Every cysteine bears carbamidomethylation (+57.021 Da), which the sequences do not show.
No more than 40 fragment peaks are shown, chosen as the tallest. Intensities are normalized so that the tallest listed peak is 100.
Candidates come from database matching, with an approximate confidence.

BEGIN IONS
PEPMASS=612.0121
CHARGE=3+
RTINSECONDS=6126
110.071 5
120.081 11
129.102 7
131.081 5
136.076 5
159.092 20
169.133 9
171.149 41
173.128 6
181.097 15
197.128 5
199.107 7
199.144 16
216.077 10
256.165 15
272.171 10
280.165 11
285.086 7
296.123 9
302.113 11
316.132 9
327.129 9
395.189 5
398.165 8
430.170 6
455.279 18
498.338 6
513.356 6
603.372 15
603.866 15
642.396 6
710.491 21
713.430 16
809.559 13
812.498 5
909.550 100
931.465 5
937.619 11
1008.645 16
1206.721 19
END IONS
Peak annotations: 272.171 -> y(2) | 513.356 -> y(4) | 642.396 -> y(5) | 713.430 -> y(6) | 812.498 -> y(7) | 909.550 -> y(8) | 455.279 -> y(8)++ | 1206.721 -> y(11) | 603.866 -> y(11)++ | 199.144 -> b(2) | 256.165 -> b(3) | 171.149 -> a(2) | 169.133 -> internal VP-CO | 181.097 -> internal PT-H2O | 197.128 -> internal VP | 199.107 -> internal PT | 302.113 -> internal WD | 430.170 -> internal GAWD | 159.092 -> imm(W)
Top candidate: VVGAWDPTVPVAEIKPR (prob. 99%)
Molecular formula: C85H136N22O23 | Calculated monoisotopic mass: 1833.0149 Da | Intensity explained: 63% | Bonds covered: 9 of 16 | Source protein: Glutathione peroxidase 7 (Gpx7, Q99LJ6) | Order not fixed by the main ion series: A4-D6, P7-V9, I14-K15, P16-R17
Further peaks fit a co-eluting peptide: QSAGAVVIILPR (2+, m/z 612.38): 498.338 -> y(4) | 710.491 -> y(6) | 809.559 -> y(7) | 937.619 -> y(9)

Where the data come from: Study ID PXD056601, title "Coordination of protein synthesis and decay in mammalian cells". Derived from Mus musculus. Protein cleavage by trypsin. Run on Orbitrap Exploris 480, fragmented with HCD.